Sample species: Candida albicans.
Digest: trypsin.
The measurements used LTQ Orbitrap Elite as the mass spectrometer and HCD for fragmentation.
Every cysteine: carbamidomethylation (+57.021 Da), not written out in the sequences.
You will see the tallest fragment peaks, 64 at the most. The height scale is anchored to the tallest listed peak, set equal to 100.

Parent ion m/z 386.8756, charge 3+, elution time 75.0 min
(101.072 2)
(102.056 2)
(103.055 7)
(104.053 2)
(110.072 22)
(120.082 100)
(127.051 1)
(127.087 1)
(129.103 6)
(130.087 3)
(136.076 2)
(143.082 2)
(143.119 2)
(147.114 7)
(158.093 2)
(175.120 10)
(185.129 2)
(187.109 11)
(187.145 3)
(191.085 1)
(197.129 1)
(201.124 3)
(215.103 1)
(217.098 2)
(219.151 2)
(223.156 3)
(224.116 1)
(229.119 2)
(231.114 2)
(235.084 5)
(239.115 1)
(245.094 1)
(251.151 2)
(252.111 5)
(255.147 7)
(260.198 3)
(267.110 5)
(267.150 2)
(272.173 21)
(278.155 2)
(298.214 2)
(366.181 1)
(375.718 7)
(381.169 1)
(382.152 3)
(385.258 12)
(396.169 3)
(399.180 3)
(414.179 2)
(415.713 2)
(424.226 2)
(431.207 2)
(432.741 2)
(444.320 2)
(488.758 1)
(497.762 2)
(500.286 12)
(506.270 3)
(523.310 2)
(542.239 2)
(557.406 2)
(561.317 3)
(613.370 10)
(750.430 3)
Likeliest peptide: FFNHIDIPR
Chance of being right: 99%
PTMs: none; Formula: C55H79N15O13; Calculated mass: 1157.5982 Da; Matched intensity: 69%; Protein: Glucosamine-6-phosphate isomerase (NAG1, Q04802); Position in protein: 89-97; Order taken from the database: none
Assignments: y1 = 175.120, y2 = 272.173, y3 = 385.258, y4 = 500.286, y5 = 613.370, y6 = 750.430, y6(2+) = 375.718, y7(2+) = 432.741, y8(2+) = 506.270, y1-NH3 = 158.093, y2-NH3 = 255.147, y7-NH3(2+) = 424.226, y8-NH3(2+) = 497.762, a2 = 267.150, int. ID-CO = 201.124, int. HI-CO = 223.156, int. NH-CO = 224.116, int. ID = 229.119, int. HI = 251.151, int. NH = 252.111, int. HID = 366.181, int. FNH = 399.180, immonium H = 110.072, immonium F = 120.082